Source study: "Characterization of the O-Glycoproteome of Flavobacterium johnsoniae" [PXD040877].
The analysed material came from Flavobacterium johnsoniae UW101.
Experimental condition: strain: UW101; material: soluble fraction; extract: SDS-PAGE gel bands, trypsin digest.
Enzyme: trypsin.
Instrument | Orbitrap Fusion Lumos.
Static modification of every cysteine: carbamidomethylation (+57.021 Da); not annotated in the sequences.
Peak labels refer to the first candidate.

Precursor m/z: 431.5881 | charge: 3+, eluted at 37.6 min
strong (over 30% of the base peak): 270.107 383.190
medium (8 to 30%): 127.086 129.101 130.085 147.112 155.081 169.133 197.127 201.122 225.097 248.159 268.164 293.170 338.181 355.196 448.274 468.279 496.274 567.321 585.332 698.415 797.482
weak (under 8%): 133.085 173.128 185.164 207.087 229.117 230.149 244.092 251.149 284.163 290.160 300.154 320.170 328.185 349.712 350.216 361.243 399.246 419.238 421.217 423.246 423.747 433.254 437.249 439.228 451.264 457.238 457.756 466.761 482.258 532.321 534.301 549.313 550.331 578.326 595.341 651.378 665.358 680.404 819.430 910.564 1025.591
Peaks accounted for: 129.101 y1-18, 130.085 y1-17, 147.112 y1, 169.133 a2, 173.128 internal SL-28, 197.127 b2, 201.122 internal SL, 207.087 internal HS-18, 225.097 internal HS, 229.117 internal DI, 230.149 y2-18, 244.092 internal GAD, 248.159 y2, 251.149 internal IH, 268.164 b3, 284.163 y5-18^2, 293.170 y5^2, 300.154 internal ADI, 320.170 internal IHS-18, 328.185 internal DIV, 338.181 internal IHS, 349.712 y6^2, 350.216 internal VIH, 355.196 a4, 361.243 y3, 383.190 b4, 399.246 y7^2, 423.246 b8^2, 423.747 b8^2 M+1, 437.249 internal VIHS, 439.228 internal HSLT, 448.274 y4, 451.264 internal IHSL, 457.756 b9-18^2, 466.761 b9^2, 468.279 a5, 496.274 b5, 567.321 y5-18, 585.332 y5, 595.341 b6, 680.404 y6-18, 698.415 y6, 797.482 y7, 910.564 y8, 1025.591 y9
Top candidate: [Delta:H(2)C(2)]-LGADIVIHSLTK
Conf.: high
Mods: an acetaldehyde adduct on the N-terminus
Calculated mass: 1291.7500 Da
Share of listed intensity explained: 81%
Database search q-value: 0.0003
Protein match: Cystathionine gamma-synthase (Fjoh_2131, A5FI08)
Position in protein: 194-205
Taxon: Flavobacterium johnsoniae
Observed mass: 1291.742 Da